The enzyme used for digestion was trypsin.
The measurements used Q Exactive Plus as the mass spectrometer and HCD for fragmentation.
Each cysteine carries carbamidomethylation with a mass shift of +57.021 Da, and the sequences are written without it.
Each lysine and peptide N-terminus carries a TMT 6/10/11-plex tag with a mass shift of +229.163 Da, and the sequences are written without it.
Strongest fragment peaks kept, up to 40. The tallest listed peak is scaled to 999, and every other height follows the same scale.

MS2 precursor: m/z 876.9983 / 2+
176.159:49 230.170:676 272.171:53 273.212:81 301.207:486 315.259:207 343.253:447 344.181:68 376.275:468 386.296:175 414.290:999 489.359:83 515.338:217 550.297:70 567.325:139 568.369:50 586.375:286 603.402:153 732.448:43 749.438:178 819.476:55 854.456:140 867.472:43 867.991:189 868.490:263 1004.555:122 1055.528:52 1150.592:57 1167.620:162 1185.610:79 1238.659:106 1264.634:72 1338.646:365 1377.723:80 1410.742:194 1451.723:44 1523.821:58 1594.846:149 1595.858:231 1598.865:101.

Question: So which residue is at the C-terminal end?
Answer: Lysine [K].

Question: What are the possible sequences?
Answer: IATAYQGSENIK
ID confidence: 99%

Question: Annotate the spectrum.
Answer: b2 = 414.290 | intact tag = 230.170 | y1 = 376.275 | b1 = 343.253 | b4 = 586.375 | p-NH3++ = 868.490 | b3 = 515.338 | a1 = 315.259 | y11 = 1410.742 | p-H2O++ = 867.991 | b5 = 749.438 | a2 = 386.296 | y8 = 1167.620 | y3 = 603.402 | y7 = 1004.555 | y9 = 1238.659 | y2 = 489.359 | b11 = 1377.723 | b10 = 1264.634 | b9 = 1150.592 | y5 = 819.476 | b4-H2O = 568.369 | y4 = 732.448